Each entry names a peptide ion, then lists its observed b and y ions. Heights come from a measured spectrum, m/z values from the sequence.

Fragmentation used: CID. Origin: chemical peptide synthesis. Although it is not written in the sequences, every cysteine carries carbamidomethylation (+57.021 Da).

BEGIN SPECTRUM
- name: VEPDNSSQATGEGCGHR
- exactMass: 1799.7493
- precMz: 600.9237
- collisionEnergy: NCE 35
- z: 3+
    peak_mz  norm. int.         Ion
===================================
    786.826         999       y15++
    229.118         107          b2
    680.787          13       y13++
END SPECTRUM

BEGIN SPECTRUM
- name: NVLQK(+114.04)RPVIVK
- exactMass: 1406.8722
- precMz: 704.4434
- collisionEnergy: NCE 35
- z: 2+
    peak_mz  norm. int.         Ion
===================================
    597.888         999        y9++
   1162.705         579          b9
    647.422         430       y10++
   1049.621         410          b8
    853.500         380          b6
    631.391         310       b10++
   1261.774         290         b10
   1081.684         280          y8
    953.625         270          y7
    555.386         260          y5
    525.314         250        b8++
    327.203         200          b3
    581.856         190        b9++
   1194.768         190          y9
    246.181         170          y2
    711.488         150          y6
    359.265         140          y3
    541.346          90        y8++
    214.119          80          b2
    950.553          80          b7
    427.254          30        b6++
    455.261          30          b4
    475.780          30        b7++
    697.399          30          b5
    458.334          20          y4
    477.316          20        y7++
END SPECTRUM

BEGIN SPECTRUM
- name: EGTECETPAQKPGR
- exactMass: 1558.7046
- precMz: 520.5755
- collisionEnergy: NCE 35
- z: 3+
    peak_mz  norm. int.         Ion
===================================
    572.282         999       y10++
    492.267         795        y9++
    377.222         659        y7++
    427.746         556        y8++
    636.804         125       y11++
    329.193          57          y3
    687.328          45       y12++
    229.148          23        y4++
    417.162          23          b4
    715.838          23       y13++
    753.437          23          y7
    457.288          11          y4
    706.235          11          b6
    807.283          11          b7
END SPECTRUM

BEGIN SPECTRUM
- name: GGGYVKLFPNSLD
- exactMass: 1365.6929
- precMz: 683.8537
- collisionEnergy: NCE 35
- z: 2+
    peak_mz  norm. int.         Ion
===================================
    822.451         999          b8
    545.257         799          y5
    617.335         500       b12++
    692.325         210          y6
    675.382         200          b7
    560.793         130       b11++
    933.504         130          y8
   1120.579         100         b11
   1033.547          90         b10
    434.203          80          b5
   1032.572          80          y9
    805.409          60          y7
    562.298          40          b6
    247.129          30          y2
    411.729          30        b8++
    919.504          30          b9
    335.135          20          b4
    517.277          20       b10++
    655.343          20       y12++
    334.161          10          y3
    448.204          10          y4
    598.322          10       y10++
END SPECTRUM

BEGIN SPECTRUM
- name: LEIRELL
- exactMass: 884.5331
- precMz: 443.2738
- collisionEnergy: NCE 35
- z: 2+
    peak_mz  norm. int.         Ion
===================================
    643.414         999          y5
    243.134         500          b2
    754.446         490          b6
    377.727         310        b6++
    530.330         150          y4
    641.362         110          b5
    772.456          90          y6
    132.102          60          y1
    512.319          60          b4
    356.218          40          b3
    245.186          30          y2
    321.184          30        b5++
    386.732          30        y6++
END SPECTRUM

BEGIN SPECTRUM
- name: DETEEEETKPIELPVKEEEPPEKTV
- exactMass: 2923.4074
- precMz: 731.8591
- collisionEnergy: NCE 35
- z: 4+
    peak_mz  norm. int.         Ion
===================================
    860.437         999      y22+++
    817.423         894      y21+++
    917.496         841       y16++
    691.364         683       y12++
    670.377         579          y6
    688.381         473      y18+++
    666.325         368      b17+++
    774.409         368      y20+++
    812.427         368       y14++
    612.000         315      y16+++
    715.812         315       b12++
   1128.026         315       b19++
    335.692         263        y6++
    654.698         263      y17+++
    936.450         263      b24+++
    709.339         210      b18+++
    862.295         210          b7
    245.077         158          b2
    642.838         158       y11++
    747.906         158       y13++
    963.343         158          b8
    573.324         105          y5
    604.210         105          b5
    623.311         105      b16+++
    651.291         105       b11++
    752.353         105      b19+++
    772.354         105       b13++
    868.969         105       y15++
    870.415         105       b15++
    928.462         105          y8
    934.462         105       b16++
    981.543         105       y17++
   1091.438         105          b9
    346.124          53          b3
    546.222          53        b9++
    579.649          53      y15+++
    594.749          53       b10++
    799.420          53          y7
    817.055          53      b21+++
    820.880          53       b14++
END SPECTRUM

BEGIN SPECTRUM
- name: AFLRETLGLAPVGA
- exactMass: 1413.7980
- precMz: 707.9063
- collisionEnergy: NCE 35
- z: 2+
    peak_mz  norm. int.         Ion
===================================
   1072.615         999         b10
   1001.578         989          b9
    414.235         599          y5
    343.198         440          y4
    634.872         310       b12++
    585.338         160       b11++
    831.472         160          b7
    663.382         150       b13++
    584.340          90          y7
    888.494          40          b8
    527.319          30          y6
    536.811          30       b10++
    617.341          30          b5
    718.388          30          b6
    697.424          20          y8
    246.145          10          y3
    488.298          10          b4
    542.311          10       y11++
    598.854          10       y12++
    672.388          10       y13++
    798.472          10          y9
END SPECTRUM

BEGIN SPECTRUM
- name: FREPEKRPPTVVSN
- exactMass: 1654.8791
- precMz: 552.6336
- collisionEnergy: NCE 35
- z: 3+
    peak_mz  norm. int.         Ion
===================================
    718.904         999       b12++
    762.420         260       b13++
    669.370         170       b11++
    499.293          80        y9++
    220.093          70          y2
    659.315          50          b5
    713.383          50          y7
    472.259          40        b7++
    612.341          40       y11++
    433.219          20          b3
    619.836          20       b10++
    319.161          10          y3
END SPECTRUM

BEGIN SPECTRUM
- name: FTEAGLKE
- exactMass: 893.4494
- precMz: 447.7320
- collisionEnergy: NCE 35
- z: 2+
    peak_mz  norm. int.         Ion
===================================
    646.341         999          y6
    249.123         430          b2
    747.388         350          y7
    517.298         330          y5
    276.155         230          y2
    619.309         220          b6
    148.060         130          y1
    378.166          80          b3
    374.198          70        y7++
    389.239          60          y3
    506.225          30          b5
    259.153          20        y5++
END SPECTRUM

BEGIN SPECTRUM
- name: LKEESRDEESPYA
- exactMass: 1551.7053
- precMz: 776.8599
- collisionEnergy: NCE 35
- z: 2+
    peak_mz  norm. int.         Ion
===================================
    732.336         999       b12++
   1203.549         679         b10
   1116.517         410          b9
    350.171         330          y3
   1311.534         320         y11
    650.804         240       b11++
   1053.448         200          y9
    720.318         130       y12++
    858.432         130          b7
    987.474         130          b8
    437.203         100          y4
   1182.491         100         y10
    602.278          70       b10++
    591.749          60       y10++
    371.229          50          b3
    587.304          50          b5
    743.405          50          b6
    500.271          40          b4
    566.246          40          y5
    966.416          40          y8
    242.186          30          b2
    695.288          30          y6
    253.118          20          y2
    558.762          20        b9++
    372.206          10        b6++
    656.270          10       y11++
END SPECTRUM

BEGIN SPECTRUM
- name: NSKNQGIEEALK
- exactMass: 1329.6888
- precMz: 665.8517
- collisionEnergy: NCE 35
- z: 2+
    peak_mz  norm. int.         Ion
===================================
   1001.526         999          y9
    759.425         579          y7
    608.830         490       y11++
    589.319         370          y5
    887.483         230          y8
    330.177         210          b3
   1184.591         200         b11
    460.277         170          y4
    572.279         160          b5
    742.384         150          b7
    444.220         120          b4
    331.234         110          y3
   1071.506         110         b10
    871.427         100          b8
    702.403          80          y6
   1000.469          80          b9
    629.300          60          b6
    260.197          50          y2
    565.314          50       y10++
    592.799          50       b11++
    536.257          40       b10++
    500.738          30        b9++
    371.696          20        b7++
END SPECTRUM

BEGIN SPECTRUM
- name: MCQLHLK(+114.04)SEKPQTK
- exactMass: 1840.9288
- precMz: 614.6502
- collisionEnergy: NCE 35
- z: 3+
    peak_mz  norm. int.         Ion
===================================
    775.936         999       y12++
    855.951         719       y13++
    655.365         699       y10++
    711.907         669       y11++
    586.835         390        y9++
    473.272         290          y4
    530.293         240        y8++
    817.441         240          y7
    848.419         230       b13++
    292.078         220          b2
    601.367         180          y5
    513.255         170        b7++
    783.364         160          b6
    670.280         120          b5
    420.137         100          b3
    533.221         100          b4
    556.771          90        b8++
    409.224          60        y7++
   1025.502          60          b7
    685.339          50       b10++
    733.866          50       b11++
    797.895          50       b12++
    730.409          40          y6
   1059.579          40          y8
    248.160          30          y2
   1172.663          30          y9
    301.187          20        y5++
   1241.577          20          b9
    335.644          10        b5++
    376.219          10          y3
    392.186          10        b6++
    621.292          10        b9++
   1309.722          10         y10
END SPECTRUM